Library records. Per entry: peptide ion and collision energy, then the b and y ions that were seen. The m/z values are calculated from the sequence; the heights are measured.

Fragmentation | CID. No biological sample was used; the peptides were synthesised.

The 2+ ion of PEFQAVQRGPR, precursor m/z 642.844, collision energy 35
227.103 / 0.090 b2 | 272.172 / 0.030 y2
329.193 / 0.090 y3 | 374.171 / 0.060 b3
392.233 / 0.020 y7^2+ | 456.262 / 0.030 y8^2+
485.294 / 0.040 y4 | 502.230 / 0.040 b4
529.796 / 1.000 y9^2+ | 555.788 / 0.020 b10^2+
573.267 / 0.060 b5 | 594.318 / 0.050 y10^2+
613.353 / 0.060 y5 | 672.335 / 0.030 b6
712.421 / 0.020 y6 | 783.458 / 0.030 y7
800.394 / 0.010 b7 | 911.517 / 0.010 y8
956.495 / 0.080 b8 | 1013.516 / 0.040 b9
1058.585 / 0.010 y9 | 1110.569 / 0.030 b10

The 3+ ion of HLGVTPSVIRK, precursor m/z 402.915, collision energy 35
147.113 / 0.045 y1 | 208.653 / 0.011 y3^2+
251.150 / 0.303 b2 | 254.648 / 0.022 b5^2+
258.187 / 0.079 y4^2+ | 301.703 / 0.022 y5^2+
303.214 / 0.067 y2 | 308.172 / 0.169 b3
346.690 / 0.056 b7^2+ | 350.229 / 1.000 y6^2+
407.240 / 0.146 b4 | 416.298 / 0.607 y3
450.287 / 0.011 y8^2+ | 478.798 / 0.416 y9^2+
508.288 / 0.596 b5 | 515.366 / 0.169 y4
530.817 / 0.157 b10^2+ | 535.340 / 0.326 y10^2+
602.398 / 0.202 y5 | 692.373 / 0.067 b7
699.451 / 0.202 y6

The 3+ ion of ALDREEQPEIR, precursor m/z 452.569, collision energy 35
175.119 / 0.020 y1 | 185.128 / 0.120 b2
257.653 / 0.430 y4^2+ | 288.203 / 0.070 y2
300.155 / 0.020 b3 | 321.682 / 0.020 y5^2+
357.674 / 0.060 b6^2+ | 386.203 / 0.020 y6^2+
417.246 / 0.040 y3 | 421.704 / 0.690 b7^2+
514.298 / 1.000 y4 | 528.775 / 0.040 y8^2+
534.751 / 0.030 b9^2+ | 585.299 / 0.020 b5
586.289 / 0.610 y9^2+ | 642.357 / 0.060 y5
714.342 / 0.070 b6 | 842.400 / 0.150 b7

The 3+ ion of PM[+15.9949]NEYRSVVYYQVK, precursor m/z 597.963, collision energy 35
245.095 / 0.114 b2 | 246.181 / 0.057 y2
359.138 / 0.029 b3 | 374.240 / 0.014 y3
400.221 / 0.029 y6^2+ | 404.176 / 0.100 b6^2+
447.692 / 0.100 b7^2+ | 488.181 / 0.314 b4
497.227 / 0.200 b8^2+ | 537.303 / 0.100 y4
546.761 / 0.200 b9^2+ | 571.322 / 0.086 y9^2+
628.292 / 0.214 b10^2+ | 652.854 / 1.000 y10^2+
700.366 / 0.243 y5 | 709.824 / 0.057 b11^2+
717.375 / 0.100 y11^2+ | 774.396 / 0.914 y12^2+
799.435 / 0.300 y6 | 807.345 / 0.029 b6
823.388 / 0.057 b13^2+ | 847.914 / 0.586 y13^2+
898.503 / 0.014 y7 | 985.535 / 0.043 y8
993.446 / 0.043 b8 | 1092.514 / 0.071 b9
1255.578 / 0.029 b10 | 1418.641 / 0.014 b11

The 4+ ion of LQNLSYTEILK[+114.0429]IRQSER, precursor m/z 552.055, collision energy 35
225.789 / 0.010 y5^3+ | 242.150 / 0.090 b2
260.130 / 0.010 y4^2+ | 338.180 / 0.030 y5^2+
344.197 / 0.010 y7^3+ | 356.193 / 0.040 b3
381.891 / 0.060 y8^3+ | 391.194 / 0.010 y3
394.722 / 0.150 y6^2+ | 419.586 / 0.080 y9^3+
462.600 / 0.020 y10^3+ | 469.277 / 0.070 b4
496.283 / 0.270 y11^3+ | 515.791 / 0.500 y7^2+
519.252 / 0.070 y4 | 556.309 / 0.030 b5
562.989 / 0.020 b13^3+ | 572.333 / 1.000 y8^2+
579.648 / 0.100 y13^3+ | 605.676 / 0.020 b14^3+
617.343 / 0.080 y14^3+ | 628.875 / 0.800 y9^2+
655.357 / 0.680 y15^3+ | 675.353 / 0.010 y5
677.701 / 0.010 b16^3+ | 693.397 / 0.690 y10^2+
698.043 / 0.060 y16^3+ | 709.388 / 0.010 b11^2+
719.372 / 0.080 b6 | 743.920 / 0.170 y11^2+
820.420 / 0.030 b7 | 825.452 / 0.100 y12^2+
868.968 / 0.220 y13^2+ | 949.463 / 0.100 b8
951.526 / 0.010 b15^2+ | 1062.547 / 0.020 b9

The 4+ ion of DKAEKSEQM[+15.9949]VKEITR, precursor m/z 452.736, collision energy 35
175.119 / 0.030 y1 | 195.129 / 0.010 y3^2+
244.129 / 0.020 b2 | 276.167 / 0.040 y2
298.169 / 0.010 y7^3+ | 315.166 / 0.020 b3
323.698 / 0.020 y5^2+ | 330.172 / 0.010 b6^2+
373.232 / 0.010 y6^2+ | 383.869 / 0.010 y9^3+
389.251 / 0.080 y3 | 394.693 / 0.020 b7^2+
412.880 / 0.050 y10^3+ | 444.209 / 0.090 b4
455.578 / 0.030 y11^3+ | 458.722 / 0.010 b8^2+
473.898 / 0.020 b12^3+ | 498.592 / 0.030 y12^3+
510.779 / 0.110 y8^2+ | 511.592 / 0.020 b13^3+
518.293 / 0.150 y4 | 522.271 / 1.000 y13^3+
532.240 / 0.020 b9^2+ | 545.275 / 0.020 b14^3+
564.970 / 0.040 y14^3+ | 572.304 / 0.060 b5
575.300 / 0.050 y9^2+ | 581.774 / 0.020 b10^2+
618.816 / 0.190 y10^2+ | 646.388 / 0.040 y5
682.864 / 0.030 y11^2+

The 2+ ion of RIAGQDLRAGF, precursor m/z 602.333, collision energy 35
270.192 / 0.020 b2 | 341.230 / 0.010 b3
398.251 / 0.010 b4 | 450.246 / 0.010 y4
455.764 / 0.070 b8^2+ | 491.283 / 0.010 b9^2+
519.794 / 0.050 b10^2+ | 526.310 / 0.020 b5
563.330 / 1.000 y5 | 641.337 / 0.930 b6
754.421 / 0.030 b7 | 934.474 / 0.030 y9
1047.558 / 0.030 y10

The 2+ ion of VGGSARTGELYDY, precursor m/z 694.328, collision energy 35
297.108 / 0.150 y2 | 372.188 / 0.010 b5
460.171 / 0.080 y3 | 464.746 / 0.080 b10^2+
528.289 / 0.100 b6 | 546.278 / 0.130 b11^2+
573.255 / 0.080 y4 | 587.772 / 0.010 y10^2+
603.791 / 1.000 b12^2+ | 616.283 / 0.030 y11^2+
629.337 / 0.060 b7 | 644.794 / 0.040 y12^2+
759.320 / 0.020 y6 | 815.401 / 0.230 b9
860.367 / 0.050 y7 | 928.485 / 0.400 b10
1016.468 / 0.030 y8 | 1087.505 / 0.020 y9
1091.548 / 0.390 b11 | 1206.575 / 0.050 b12
1231.559 / 0.020 y11 | 1288.580 / 0.010 y12

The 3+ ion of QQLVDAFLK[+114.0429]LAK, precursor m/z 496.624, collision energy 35
147.113 / 0.100 y1 | 218.150 / 0.310 y2
257.124 / 0.030 b2 | 287.190 / 0.110 y4^2+
331.234 / 0.400 y3 | 343.732 / 0.290 y5^2+
370.208 / 0.020 b3 | 417.266 / 0.320 y6^2+
452.784 / 0.720 y7^2+ | 469.277 / 0.220 b4
510.298 / 1.000 y8^2+ | 559.832 / 0.640 y9^2+
573.372 / 0.820 y4 | 579.319 / 0.050 b9^2+
584.304 / 0.080 b5 | 616.374 / 0.910 y10^2+
635.861 / 0.050 b10^2+ | 655.341 / 0.190 b6
671.380 / 0.140 b11^2+ | 680.403 / 0.030 y11^2+
686.456 / 0.480 y5 | 802.409 / 0.250 b7
833.524 / 0.090 y6 | 904.561 / 0.020 y7
915.493 / 0.090 b8 | 1019.588 / 0.030 y8

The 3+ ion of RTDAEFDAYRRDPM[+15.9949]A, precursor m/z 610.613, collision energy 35
334.143 / 0.812 y3 | 373.183 / 0.187 b3
462.721 / 0.125 y7^2+ | 498.240 / 1.000 y8^2+
573.263 / 0.250 b5 | 629.288 / 0.125 y10^2+
691.334 / 0.125 b11^2+ | 720.331 / 0.062 b6
729.328 / 0.187 y12^2+ | 748.847 / 1.000 b12^2+
835.358 / 0.875 b7 | 837.365 / 0.187 y14^2+
1225.560 / 0.062 b10

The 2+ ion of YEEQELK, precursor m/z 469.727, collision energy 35
147.113 / 0.050 y1 | 260.197 / 0.140 y2
293.113 / 0.470 b2 | 389.239 / 0.040 y3
422.156 / 0.060 b3 | 517.298 / 0.130 y4
550.214 / 0.020 b4 | 646.341 / 1.000 y5
679.257 / 0.090 b5 | 775.383 / 0.220 y6
792.341 / 0.050 b6

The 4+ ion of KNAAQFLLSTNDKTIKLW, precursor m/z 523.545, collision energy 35
257.143 / 0.020 b5^2+ | 330.677 / 0.040 b6^2+
373.545 / 0.030 y9^3+ | 385.219 / 0.010 b4
387.219 / 0.210 b7^2+ | 440.250 / 0.080 y11^3+
443.761 / 0.060 b8^2+ | 477.925 / 0.080 b13^3+
487.277 / 0.020 b9^2+ | 509.290 / 0.010 y8^2+
513.278 / 0.050 b5 | 559.360 / 0.040 y4
594.822 / 0.020 b11^2+ | 603.330 / 0.220 y10^2+
652.336 / 0.020 b12^2+ | 660.408 / 1.000 y5
716.383 / 0.110 b13^2+ | 773.430 / 0.040 b7
789.948 / 0.060 y13^2+

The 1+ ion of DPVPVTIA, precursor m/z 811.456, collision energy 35
304.187 / 0.030 y3 | 312.155 / 0.060 b3
409.208 / 0.030 b4 | 500.308 / 1.000 y5
508.277 / 0.210 b5 | 599.376 / 0.070 y6
609.324 / 0.180 b6 | 696.429 / 0.010 y7
722.408 / 0.950 b7

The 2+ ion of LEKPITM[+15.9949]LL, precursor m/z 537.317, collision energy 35
243.134 / 0.180 b2 | 245.186 / 0.130 y2
371.229 / 0.100 b3 | 392.221 / 0.070 y3
415.228 / 0.120 b7^2+ | 416.254 / 0.020 y7^2+
468.282 / 0.020 b4 | 471.770 / 1.000 b8^2+
480.775 / 0.050 y8^2+ | 493.269 / 0.210 y4
581.366 / 0.150 b5 | 606.353 / 0.010 y5
682.413 / 0.110 b6 | 703.406 / 0.480 y6
829.449 / 0.310 b7 | 831.501 / 0.490 y7
942.533 / 0.100 b8 | 960.543 / 0.060 y8